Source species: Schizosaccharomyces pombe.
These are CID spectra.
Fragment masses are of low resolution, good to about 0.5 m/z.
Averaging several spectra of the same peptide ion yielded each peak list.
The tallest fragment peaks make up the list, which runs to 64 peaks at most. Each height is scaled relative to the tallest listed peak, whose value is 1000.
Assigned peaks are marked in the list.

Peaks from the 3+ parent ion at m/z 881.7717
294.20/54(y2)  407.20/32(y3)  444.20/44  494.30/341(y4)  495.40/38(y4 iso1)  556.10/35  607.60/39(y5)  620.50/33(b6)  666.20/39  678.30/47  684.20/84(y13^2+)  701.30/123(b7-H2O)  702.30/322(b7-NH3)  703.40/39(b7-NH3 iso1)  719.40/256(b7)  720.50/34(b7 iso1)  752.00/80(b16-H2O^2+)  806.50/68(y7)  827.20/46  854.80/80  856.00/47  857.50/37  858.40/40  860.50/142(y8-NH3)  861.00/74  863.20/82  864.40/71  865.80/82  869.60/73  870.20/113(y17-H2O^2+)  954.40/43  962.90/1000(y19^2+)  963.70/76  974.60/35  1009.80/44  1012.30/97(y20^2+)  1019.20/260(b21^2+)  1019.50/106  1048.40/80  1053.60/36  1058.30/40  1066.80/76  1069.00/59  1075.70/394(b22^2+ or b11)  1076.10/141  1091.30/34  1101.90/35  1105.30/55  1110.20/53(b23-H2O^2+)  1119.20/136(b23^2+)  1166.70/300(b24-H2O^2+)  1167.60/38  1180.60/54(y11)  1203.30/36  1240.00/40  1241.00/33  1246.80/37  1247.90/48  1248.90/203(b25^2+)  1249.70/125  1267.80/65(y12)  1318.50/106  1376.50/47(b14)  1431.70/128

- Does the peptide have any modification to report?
  Yes, record oxidation on M5 and oxidation on M17.

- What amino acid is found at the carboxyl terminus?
  Lysine [K].

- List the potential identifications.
    ASNSM(+15.99)IVPASTSDVSGM(+15.99)VAQALSIFK, almost certain

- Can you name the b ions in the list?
  b6, b7, b14, b21, b23 and b25.

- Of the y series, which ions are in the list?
  y2, y3, y4, y5, y7, y11, y12, y13, y19 and y20.